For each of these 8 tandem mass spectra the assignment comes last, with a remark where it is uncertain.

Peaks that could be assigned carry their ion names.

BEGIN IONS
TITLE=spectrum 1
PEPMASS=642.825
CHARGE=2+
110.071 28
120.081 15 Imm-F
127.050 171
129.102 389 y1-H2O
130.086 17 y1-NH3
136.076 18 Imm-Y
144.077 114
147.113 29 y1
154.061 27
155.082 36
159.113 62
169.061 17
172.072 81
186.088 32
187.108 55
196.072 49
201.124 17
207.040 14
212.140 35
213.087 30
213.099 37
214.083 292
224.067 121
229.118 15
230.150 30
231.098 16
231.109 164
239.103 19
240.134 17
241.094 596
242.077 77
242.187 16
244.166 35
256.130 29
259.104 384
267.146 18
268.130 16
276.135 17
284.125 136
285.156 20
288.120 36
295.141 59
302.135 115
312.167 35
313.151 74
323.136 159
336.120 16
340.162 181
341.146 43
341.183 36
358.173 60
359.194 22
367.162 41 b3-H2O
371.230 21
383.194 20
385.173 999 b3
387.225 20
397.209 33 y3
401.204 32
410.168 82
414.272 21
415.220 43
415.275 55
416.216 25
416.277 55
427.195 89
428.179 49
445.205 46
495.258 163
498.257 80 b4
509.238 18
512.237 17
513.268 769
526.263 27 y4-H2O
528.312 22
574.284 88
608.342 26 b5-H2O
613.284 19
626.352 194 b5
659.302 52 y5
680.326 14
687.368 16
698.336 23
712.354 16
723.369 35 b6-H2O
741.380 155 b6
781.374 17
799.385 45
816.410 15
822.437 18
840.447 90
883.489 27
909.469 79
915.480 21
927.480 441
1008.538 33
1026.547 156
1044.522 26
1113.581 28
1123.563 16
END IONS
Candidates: {"[Acetyl]-N[Deamidated]LNLKN[Deamidated]FSYK": "60%", "[Acetyl]-NLN[Deamidated]LKN[Deamidated]FSYK": "40%"}
The site of the modification is ambiguous.

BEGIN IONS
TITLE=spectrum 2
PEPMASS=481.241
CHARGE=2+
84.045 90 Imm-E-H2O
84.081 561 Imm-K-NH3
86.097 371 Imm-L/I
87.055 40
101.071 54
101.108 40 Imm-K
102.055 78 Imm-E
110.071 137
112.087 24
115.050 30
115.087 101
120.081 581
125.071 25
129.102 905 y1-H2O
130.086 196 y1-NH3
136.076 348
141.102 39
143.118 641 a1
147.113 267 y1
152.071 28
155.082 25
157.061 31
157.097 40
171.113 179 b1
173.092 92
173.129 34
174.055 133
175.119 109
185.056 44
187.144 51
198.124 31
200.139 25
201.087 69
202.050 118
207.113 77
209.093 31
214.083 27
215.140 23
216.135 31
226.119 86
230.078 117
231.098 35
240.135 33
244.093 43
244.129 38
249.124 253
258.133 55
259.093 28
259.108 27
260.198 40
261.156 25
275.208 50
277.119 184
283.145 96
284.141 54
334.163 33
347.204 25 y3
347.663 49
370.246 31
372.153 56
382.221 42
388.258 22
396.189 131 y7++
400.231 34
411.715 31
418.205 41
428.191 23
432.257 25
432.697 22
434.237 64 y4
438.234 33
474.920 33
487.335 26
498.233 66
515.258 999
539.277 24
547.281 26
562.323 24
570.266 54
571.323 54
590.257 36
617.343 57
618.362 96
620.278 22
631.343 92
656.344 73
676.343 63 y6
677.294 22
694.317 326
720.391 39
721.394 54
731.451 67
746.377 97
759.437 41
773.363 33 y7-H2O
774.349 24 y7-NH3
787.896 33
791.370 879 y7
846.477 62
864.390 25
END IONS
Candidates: {"[Acetyl]-KDELSAEK": "90%"}
Modified residues: acetylation on the N-terminus

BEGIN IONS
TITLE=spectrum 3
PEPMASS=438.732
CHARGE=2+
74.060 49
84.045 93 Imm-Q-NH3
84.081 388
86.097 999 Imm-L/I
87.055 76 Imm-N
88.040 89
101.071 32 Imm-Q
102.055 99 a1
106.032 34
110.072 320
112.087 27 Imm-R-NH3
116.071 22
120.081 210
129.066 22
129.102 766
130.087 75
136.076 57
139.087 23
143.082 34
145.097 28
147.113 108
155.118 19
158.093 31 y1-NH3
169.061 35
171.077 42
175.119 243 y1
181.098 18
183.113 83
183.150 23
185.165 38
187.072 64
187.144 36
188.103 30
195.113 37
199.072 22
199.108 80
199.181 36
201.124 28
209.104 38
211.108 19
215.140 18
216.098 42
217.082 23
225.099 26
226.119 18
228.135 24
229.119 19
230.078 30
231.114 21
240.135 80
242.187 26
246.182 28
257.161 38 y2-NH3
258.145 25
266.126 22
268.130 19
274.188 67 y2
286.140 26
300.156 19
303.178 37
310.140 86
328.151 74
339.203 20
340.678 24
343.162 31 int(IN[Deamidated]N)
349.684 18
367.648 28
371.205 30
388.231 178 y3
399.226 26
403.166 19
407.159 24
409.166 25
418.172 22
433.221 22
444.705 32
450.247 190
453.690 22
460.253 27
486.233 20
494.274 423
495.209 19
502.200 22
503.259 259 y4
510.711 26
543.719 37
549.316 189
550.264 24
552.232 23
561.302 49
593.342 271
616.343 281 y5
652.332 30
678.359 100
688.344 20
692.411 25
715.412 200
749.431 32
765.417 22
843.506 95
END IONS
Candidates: {"[Acetyl]-SQIN[Deamidated]NVR picked at isotope +3": "90%", "[Acetyl]-SQ[Deamidated]IN[Deamidated]NVR picked at isotope +2": "5%"}
A deamidated peptide is hard to tell from a heavier isotope of the unmodified one.
Modified residues: acetylation on the N-terminus and deamidation on N4

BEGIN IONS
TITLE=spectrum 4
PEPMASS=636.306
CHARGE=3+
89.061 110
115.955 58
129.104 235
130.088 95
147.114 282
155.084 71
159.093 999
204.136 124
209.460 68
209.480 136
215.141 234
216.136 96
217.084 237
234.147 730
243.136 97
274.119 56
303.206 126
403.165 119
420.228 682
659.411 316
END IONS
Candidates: no peptide assigned

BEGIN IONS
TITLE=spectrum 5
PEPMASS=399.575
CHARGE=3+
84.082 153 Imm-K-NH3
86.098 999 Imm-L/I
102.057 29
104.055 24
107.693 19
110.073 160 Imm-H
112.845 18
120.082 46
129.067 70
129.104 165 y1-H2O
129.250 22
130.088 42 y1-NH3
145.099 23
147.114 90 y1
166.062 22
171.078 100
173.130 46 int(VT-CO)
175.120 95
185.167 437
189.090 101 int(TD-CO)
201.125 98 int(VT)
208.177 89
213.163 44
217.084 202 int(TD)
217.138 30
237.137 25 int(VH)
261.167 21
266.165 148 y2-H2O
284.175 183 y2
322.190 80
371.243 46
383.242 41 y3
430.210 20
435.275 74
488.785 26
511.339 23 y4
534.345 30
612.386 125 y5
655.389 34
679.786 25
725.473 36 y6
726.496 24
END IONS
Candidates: {"[Acetyl]-LVTDLTKVHK picked at isotope +1": "99%"}
Modified residues: acetylation on the N-terminus

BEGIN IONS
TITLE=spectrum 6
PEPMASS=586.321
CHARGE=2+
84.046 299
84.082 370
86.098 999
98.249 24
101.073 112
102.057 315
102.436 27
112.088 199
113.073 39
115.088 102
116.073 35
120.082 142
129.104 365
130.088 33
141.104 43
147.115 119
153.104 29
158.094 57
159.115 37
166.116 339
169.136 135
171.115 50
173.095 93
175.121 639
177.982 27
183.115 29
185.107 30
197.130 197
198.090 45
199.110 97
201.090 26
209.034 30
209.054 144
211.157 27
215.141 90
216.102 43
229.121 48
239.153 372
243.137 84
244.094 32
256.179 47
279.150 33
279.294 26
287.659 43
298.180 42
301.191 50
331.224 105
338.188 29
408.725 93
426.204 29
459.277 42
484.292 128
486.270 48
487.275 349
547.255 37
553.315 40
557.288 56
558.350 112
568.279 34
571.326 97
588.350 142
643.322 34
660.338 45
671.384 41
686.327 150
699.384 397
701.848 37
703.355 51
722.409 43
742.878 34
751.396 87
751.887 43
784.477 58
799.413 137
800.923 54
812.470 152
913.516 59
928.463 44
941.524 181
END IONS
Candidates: unassigned

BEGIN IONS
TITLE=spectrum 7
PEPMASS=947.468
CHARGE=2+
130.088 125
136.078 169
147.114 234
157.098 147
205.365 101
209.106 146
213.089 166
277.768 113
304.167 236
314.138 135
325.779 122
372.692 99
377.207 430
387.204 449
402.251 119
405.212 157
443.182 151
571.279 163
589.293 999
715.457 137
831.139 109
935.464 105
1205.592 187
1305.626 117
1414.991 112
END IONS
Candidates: no peptide assigned

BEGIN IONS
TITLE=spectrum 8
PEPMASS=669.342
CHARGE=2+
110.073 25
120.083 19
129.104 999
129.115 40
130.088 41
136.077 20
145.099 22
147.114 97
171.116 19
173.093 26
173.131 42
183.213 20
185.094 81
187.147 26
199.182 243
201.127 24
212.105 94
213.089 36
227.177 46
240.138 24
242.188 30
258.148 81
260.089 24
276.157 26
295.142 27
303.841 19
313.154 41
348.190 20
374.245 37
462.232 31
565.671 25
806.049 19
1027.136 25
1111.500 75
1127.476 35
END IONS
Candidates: no peptide assigned

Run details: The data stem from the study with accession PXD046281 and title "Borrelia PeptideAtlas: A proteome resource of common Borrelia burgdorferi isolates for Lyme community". Sample: Borreliella burgdorferi.